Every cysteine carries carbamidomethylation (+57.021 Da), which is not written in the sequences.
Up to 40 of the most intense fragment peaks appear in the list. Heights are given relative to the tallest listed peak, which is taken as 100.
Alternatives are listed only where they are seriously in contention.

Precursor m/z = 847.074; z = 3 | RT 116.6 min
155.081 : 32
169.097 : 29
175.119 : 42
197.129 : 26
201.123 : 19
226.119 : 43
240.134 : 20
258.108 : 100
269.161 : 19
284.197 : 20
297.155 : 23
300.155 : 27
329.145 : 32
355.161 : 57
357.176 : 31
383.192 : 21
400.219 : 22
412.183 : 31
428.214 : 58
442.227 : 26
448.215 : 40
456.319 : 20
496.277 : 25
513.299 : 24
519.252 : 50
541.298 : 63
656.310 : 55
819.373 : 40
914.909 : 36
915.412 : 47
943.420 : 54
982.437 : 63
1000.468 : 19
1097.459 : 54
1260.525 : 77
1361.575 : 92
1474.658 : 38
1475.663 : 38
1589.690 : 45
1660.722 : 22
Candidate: GAEVALIGPAADLTYDYYHAGTDR
Posterior probability: 99%
Chemical formula: C113H167N29O38
Calculated mass: 2538.2027 Da
Share of listed intensity explained: 85%
Cleavages seen: 18 of 23
From protein: NADH-quinone oxidoreductase (nuoG, Q5LPS5)
Position in protein: 400-423
Taxon: Ruegeria pomeroyi
Precursor neutral mass: 2538.200 Da
Order taken from the database: G1-E3, P9-A10, G21-D23
Peak identities: 155.081 = int GP, 169.097 = int PA, 175.119 = y1, 226.119 = int GPA, 240.134 = int PAA, 258.108 = b3, 284.197 = int VAL, 297.155 = int GPAA, 300.155 = int AEV, 355.161 = int PAAD, 357.176 = b4, 400.219 = a5, 428.214 = b5, 448.215 = y4, 513.299 = a6, 519.252 = y5, 541.298 = b6, 656.310 = y6, 819.373 = y7, 914.909 = y16^2+, 915.412 = y16^2+ isotope, 943.420 = y17^2+, 982.437 = y8, 1097.459 = y9, 1260.525 = y10, 1361.575 = y11, 1474.658 = y12, 1475.663 = y12 isotope, 1589.690 = y13, 1660.722 = y14

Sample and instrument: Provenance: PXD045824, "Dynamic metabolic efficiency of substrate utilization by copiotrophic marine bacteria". Species listed for the study: Alteromonas macleodii and Ruegeria pomeroyi DSS-3. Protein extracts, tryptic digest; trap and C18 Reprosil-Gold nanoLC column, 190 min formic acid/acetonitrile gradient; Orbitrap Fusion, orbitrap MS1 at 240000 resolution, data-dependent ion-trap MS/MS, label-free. For digestion, trypsin was used. The peptides were measured on Orbitrap Fusion.